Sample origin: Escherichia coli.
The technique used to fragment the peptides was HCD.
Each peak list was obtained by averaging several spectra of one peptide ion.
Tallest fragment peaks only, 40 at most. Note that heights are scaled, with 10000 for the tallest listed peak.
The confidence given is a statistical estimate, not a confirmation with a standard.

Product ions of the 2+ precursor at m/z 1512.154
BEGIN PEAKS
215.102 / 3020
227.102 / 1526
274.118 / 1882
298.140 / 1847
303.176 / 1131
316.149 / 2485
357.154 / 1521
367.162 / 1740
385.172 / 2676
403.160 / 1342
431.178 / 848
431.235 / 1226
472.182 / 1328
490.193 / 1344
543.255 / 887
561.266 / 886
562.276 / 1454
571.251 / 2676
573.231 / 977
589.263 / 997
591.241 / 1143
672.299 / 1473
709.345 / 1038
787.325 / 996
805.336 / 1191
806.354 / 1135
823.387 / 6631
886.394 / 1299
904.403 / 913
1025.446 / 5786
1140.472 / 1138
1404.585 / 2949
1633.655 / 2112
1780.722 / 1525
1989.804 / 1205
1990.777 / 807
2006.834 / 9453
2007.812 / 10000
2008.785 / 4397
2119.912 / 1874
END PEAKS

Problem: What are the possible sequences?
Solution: DVTSWTDVLPEFGGDTYDSDNFMQQR
Confidence: 0.99
Close rivals: none close

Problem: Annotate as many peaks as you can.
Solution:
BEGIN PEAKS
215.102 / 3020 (b2)
227.102 / 1526 (int. PE)
274.118 / 1882 (int. SW)
298.140 / 1847 (b3-H2O)
303.176 / 1131 (y2)
316.149 / 2485 (b3)
357.154 / 1521 (unassigned)
367.162 / 1740 (unassigned)
385.172 / 2676 (b4-H2O)
403.160 / 1342 (int. WTD)
431.178 / 848 (unassigned)
431.235 / 1226 (y3)
472.182 / 1328 (unassigned)
490.193 / 1344 (int. SWTD)
543.255 / 887 (unassigned)
561.266 / 886 (a5)
562.276 / 1454 (y4)
571.251 / 2676 (b5-H2O)
573.231 / 977 (unassigned)
589.263 / 997 (b5)
591.241 / 1143 (unassigned)
672.299 / 1473 (b6-H2O)
709.345 / 1038 (y5)
787.325 / 996 (b7-H2O)
805.336 / 1191 (b7)
806.354 / 1135 (y6-NH3)
823.387 / 6631 (y6)
886.394 / 1299 (b8-H2O)
904.403 / 913 (b8)
1025.446 / 5786 (y8)
1140.472 / 1138 (y9)
1404.585 / 2949 (y11)
1633.655 / 2112 (y14)
1780.722 / 1525 (y15)
1989.804 / 1205 (y17-NH3)
1990.777 / 807 (y17-NH3 isotope)
2006.834 / 9453 (y17)
2007.812 / 10000 (y17 isotope)
2008.785 / 4397 (y17 2nd isotope)
2119.912 / 1874 (y18)
END PEAKS

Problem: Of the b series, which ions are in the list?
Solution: b2, b3, b5, b7 and b8.

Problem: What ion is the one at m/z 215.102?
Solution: The m/z 215.102 peak is b2, meaning the first 2 residues (DV), charge 1+.

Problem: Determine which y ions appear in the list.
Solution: y2, y3, y4, y5, y6, y8, y9, y11, y14, y15, y17 and y18.